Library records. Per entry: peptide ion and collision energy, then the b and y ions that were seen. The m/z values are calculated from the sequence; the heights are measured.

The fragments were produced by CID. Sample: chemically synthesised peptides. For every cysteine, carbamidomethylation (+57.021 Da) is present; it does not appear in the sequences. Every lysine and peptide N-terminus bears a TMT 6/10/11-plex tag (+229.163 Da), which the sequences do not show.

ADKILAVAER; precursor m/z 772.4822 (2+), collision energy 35
{273.156, 1} y_5++
{301.207, 3} b_1
{304.162, 1} y_2
{375.199, 5} y_3
{416.234, 20} b_2
{474.267, 5} y_4
{500.334, 13} b_5++
{535.852, 29} b_6++
{545.304, 8} y_5
{564.869, 100} y_8++
{585.387, 17} b_7++
{620.905, 23} b_8++
{622.382, 6} y_9++
{658.388, 11} y_6
{685.426, 30} b_9++
{886.576, 8} b_4
{999.660, 9} b_5
{1070.697, 15} b_6
{1128.730, 24} y_8
{1169.766, 11} b_7
{1240.803, 6} b_8
{1243.757, 5} y_9
{1369.846, 24} b_9

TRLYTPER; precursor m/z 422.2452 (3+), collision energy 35
{175.119, 23} y_1
{201.111, 3} y_3++
{244.163, 10} b_2++
{251.635, 1} y_4++
{300.705, 2} b_3++
{304.162, 2} y_2
{331.218, 2} b_1
{382.237, 3} b_4++
{389.708, 1} y_6++
{401.214, 27} y_3
{432.761, 9} b_5++
{467.759, 3} y_7++
{481.287, 8} b_6++
{502.262, 9} y_4
{545.808, 100} b_7++
{665.325, 4} y_5
{778.409, 3} y_6

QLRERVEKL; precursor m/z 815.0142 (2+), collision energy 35
{358.229, 8} b_1
{359.239, 2} y_4++
{471.313, 6} b_2
{489.360, 44} y_2
{506.317, 6} b_6++
{570.838, 20} b_7++
{579.861, 4} y_7++
{618.402, 10} y_3
{627.414, 20} b_3
{636.404, 9} y_8++
{717.471, 18} y_4
{749.467, 100} b_8++
{756.457, 34} b_4
{873.572, 41} y_5
{912.558, 6} b_5
{1002.615, 14} y_6
{1011.626, 9} b_6
{1140.669, 35} b_7
{1158.716, 4} y_7
{1271.800, 2} y_8

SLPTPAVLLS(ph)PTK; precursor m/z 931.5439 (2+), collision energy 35
{317.202, 13} b_1
{376.276, 28} y_1
{430.286, 44} b_2
{477.323, 5} y_2
{527.339, 2} b_3
{569.328, 5} y_8++
{574.376, 100} y_3
{617.854, 4} y_9++
{628.387, 31} b_4
{668.378, 10} y_10++
{716.904, 4} y_11++
{725.440, 9} b_5
{741.375, 7} y_4
{773.446, 8} y_12++
{796.477, 31} b_6
{854.459, 14} y_5
{895.545, 48} b_7
{967.543, 8} y_6
{1008.629, 24} b_8
{1066.611, 4} y_7
{1121.713, 17} b_9
{1137.648, 17} y_8
{1234.701, 12} y_9
{1288.712, 2} b_10
{1335.749, 28} y_10
{1432.801, 18} y_11
{1486.812, 4} b_12
{1545.885, 2} y_12

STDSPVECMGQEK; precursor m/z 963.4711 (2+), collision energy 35
{317.202, 3} b_1
{376.276, 12} y_1
{418.250, 4} b_2
{505.318, 8} y_2
{533.277, 98} b_3
{620.309, 16} b_4
{633.377, 4} y_3
{653.820, 1} y_9++
{690.398, 17} y_4
{717.362, 3} b_5
{816.430, 11} b_6
{821.439, 11} y_5
{945.473, 28} b_7
{981.469, 21} y_6
{1105.503, 7} b_8
{1110.512, 16} y_7
{1209.581, 4} y_8
{1236.544, 8} b_9
{1293.565, 3} b_10
{1306.633, 30} y_9
{1393.665, 100} y_10
{1421.624, 5} b_11
{1508.692, 6} y_11
{1550.666, 12} b_12
{1609.740, 5} y_12

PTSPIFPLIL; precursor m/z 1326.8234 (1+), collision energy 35
{428.271, 3} b_2
{455.323, 1} y_4
{515.303, 12} b_3
{602.391, 1} y_5
{715.475, 1} y_6
{725.440, 33} b_5
{812.528, 5} y_7
{872.508, 100} b_6
{899.560, 1} y_8
{969.561, 6} b_7
{1082.645, 44} b_8
{1195.729, 90} b_9

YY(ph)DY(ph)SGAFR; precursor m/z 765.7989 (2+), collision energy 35
{322.187, 16} y_2
{393.234, 27} b_1
{450.246, 18} y_4
{537.278, 13} y_5
{569.686, 3} y_8++
{636.263, 14} b_2
{751.290, 100} b_3
{780.308, 92} y_6
{895.335, 11} y_7
{994.320, 10} b_4
{1081.352, 6} b_5
{1138.364, 36} y_8
{1209.410, 38} b_7
{1356.479, 26} b_8